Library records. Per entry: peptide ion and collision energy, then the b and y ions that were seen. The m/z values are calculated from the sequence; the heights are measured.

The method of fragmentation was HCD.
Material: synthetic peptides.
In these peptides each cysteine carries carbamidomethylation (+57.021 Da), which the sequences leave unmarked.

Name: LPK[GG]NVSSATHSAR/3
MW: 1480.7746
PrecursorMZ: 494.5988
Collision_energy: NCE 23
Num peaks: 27
211.144 107 b2
235.627 321 y4²⁺
286.151 357 y5²⁺
321.670 214 y6²⁺
333.188 357 y3
365.186 250 y7²⁺
377.216 143 b6²⁺
408.702 214 y8²⁺
453.282 143 b3
456.251 178 b8²⁺
458.236 71 y9²⁺
470.247 571 y4
506.775 178 b9²⁺
515.257 285 y10²⁺
571.295 357 y5
575.304 178 b10²⁺
618.820 107 b11²⁺
636.326 678 y11²⁺
642.332 214 y6
666.393 178 b5
684.853 999 y12²⁺
729.364 285 y7
753.425 71 b6
816.396 107 y8
840.457 107 b7
911.495 143 b8
1012.542 107 b9

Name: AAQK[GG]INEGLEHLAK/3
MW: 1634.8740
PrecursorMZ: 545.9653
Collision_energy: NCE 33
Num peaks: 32
143.081 559 b2
147.113 320 y1
218.150 390 y2
234.650 50 y4²⁺
257.143 50 b4²⁺
271.140 240 b3
299.171 50 y5²⁺
331.234 310 y3
355.713 80 y6²⁺
384.224 210 y7²⁺
435.227 50 b7²⁺
448.745 60 y8²⁺
468.293 539 y4
505.767 160 y9²⁺
513.278 310 b4
520.280 20 b9²⁺
562.309 160 y10²⁺
597.336 649 y5
626.362 240 b5
653.331 80 b11²⁺
683.378 350 y11²⁺
710.420 360 y6
740.405 50 b6
745.392 20 b13²⁺
747.407 90 y12²⁺
767.441 999 y7
782.926 80 y13²⁺
869.448 30 b7
896.484 360 y8
926.469 40 b8
1010.527 609 y9
1123.611 220 y10

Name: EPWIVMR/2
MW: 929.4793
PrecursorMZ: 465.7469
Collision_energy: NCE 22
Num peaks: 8
175.119 110 y1
227.103 20 b2
306.159 480 y2
352.699 410 y5²⁺
401.226 110 y6²⁺
405.228 999 y3
518.312 370 y4
704.391 390 y5

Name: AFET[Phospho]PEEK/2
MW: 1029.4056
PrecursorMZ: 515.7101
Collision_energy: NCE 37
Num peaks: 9
147.113 210 y1
219.113 310 b2
251.629 50 y4²⁺
276.155 430 y2
405.198 80 y3
502.251 999 y4
683.265 30 y5
812.307 90 y6
959.376 20 y7

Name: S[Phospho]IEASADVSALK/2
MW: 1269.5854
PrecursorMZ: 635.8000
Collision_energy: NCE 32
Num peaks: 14
147.113 210 y1
260.197 150 y2
281.090 90 b2
331.234 110 y3
395.719 30 y8²⁺
410.132 120 b3
418.266 230 y4
517.334 210 y5
632.361 220 y6
703.398 310 y7
790.430 829 y8
861.468 999 y9
990.510 619 y10
1103.594 40 y11

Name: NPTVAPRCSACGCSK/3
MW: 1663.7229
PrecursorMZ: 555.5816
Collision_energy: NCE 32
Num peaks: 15
147.113 40 y1
212.103 90 b2
234.145 60 y2
313.151 30 b3
451.197 70 y4
543.218 40 y9²⁺
591.744 859 y10²⁺
611.228 100 y5
627.263 999 y11²⁺
676.797 699 y12²⁺
682.265 40 y6
727.321 549 y13²⁺
769.297 10 y7
775.847 90 y14²⁺
1182.481 30 y10

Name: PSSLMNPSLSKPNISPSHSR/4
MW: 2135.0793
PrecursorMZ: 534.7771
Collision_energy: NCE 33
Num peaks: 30
175.119 80 y1
185.092 240 b2
200.109 20 y3²⁺
262.151 70 y2
272.124 190 b3
292.151 170 y5²⁺
335.667 30 y6²⁺
385.208 400 b4
399.210 20 y3
486.242 150 y4
497.757 310 y9²⁺
502.939 290 y14³⁺
516.249 240 b5
561.804 140 y10²⁺
583.295 999 y5
605.320 180 y11²⁺
620.324 20 b12²⁺
630.292 300 b6
661.862 250 y12²⁺
670.327 400 y6
677.345 20 b13²⁺
705.378 380 y13²⁺
753.905 460 y14²⁺
783.411 100 y7
810.926 70 y15²⁺
897.454 70 y8
976.505 20 y18²⁺
994.506 999 y9
1122.601 20 y10
1209.633 20 y11

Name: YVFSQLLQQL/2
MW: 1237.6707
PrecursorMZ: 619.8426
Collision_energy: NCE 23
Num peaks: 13
132.102 250 y1
260.160 799 y2
263.139 529 b2
388.219 450 y3
410.207 230 b3
501.303 310 y4
614.387 290 y5
625.298 400 b5
738.382 999 b6
851.466 669 b7
976.546 110 y8
979.525 470 b8
1107.583 200 b9

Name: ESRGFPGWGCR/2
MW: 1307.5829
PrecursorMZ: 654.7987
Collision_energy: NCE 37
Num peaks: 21
175.119 280 y1
217.082 20 b2
335.150 30 y2
366.666 140 y6²⁺
373.183 130 b3
392.171 120 y3
430.204 60 b4
440.200 20 y7²⁺
546.761 60 y9²⁺
577.273 170 b5
578.250 90 y4
590.277 689 y10²⁺
635.272 170 y5
674.326 20 b6
731.347 160 b7
732.325 999 y6
879.393 110 y7
917.426 80 b8
936.414 360 y8
974.448 100 b9
1134.479 40 b10

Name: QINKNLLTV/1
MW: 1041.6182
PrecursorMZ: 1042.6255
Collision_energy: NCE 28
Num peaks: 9
242.150 120 b2
356.193 200 b3
484.288 290 b4
598.331 270 b5
687.440 260 y6
711.415 719 b6
801.483 320 y7
824.499 999 b7
925.547 529 b8

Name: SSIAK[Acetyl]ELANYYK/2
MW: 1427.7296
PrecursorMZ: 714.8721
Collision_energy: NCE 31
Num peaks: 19
147.113 150 y1
175.071 140 b2
288.155 290 b3
310.176 290 y2
359.193 180 b4
473.239 210 y3
529.298 60 b5
535.779 190 y8²⁺
571.298 70 y9²⁺
587.282 330 y4
627.840 40 y10²⁺
658.320 500 y5
771.404 549 y6
842.462 10 b8
900.446 999 y7
1070.552 719 y8
1119.568 30 b10
1141.589 889 y9
1254.673 90 y10

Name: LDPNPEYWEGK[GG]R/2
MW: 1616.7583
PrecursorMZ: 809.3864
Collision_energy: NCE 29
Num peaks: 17
175.119 40 y1
229.118 30 b2
326.171 20 b3
417.257 10 y2
440.214 40 b4
474.278 130 y3
589.783 559 y8²⁺
603.321 120 y4
646.805 60 y9²⁺
695.331 480 y10²⁺
752.844 20 y11²⁺
789.400 240 y5
952.464 220 y6
1081.506 70 y7
1178.559 999 y8
1292.602 80 y9
1389.655 60 y10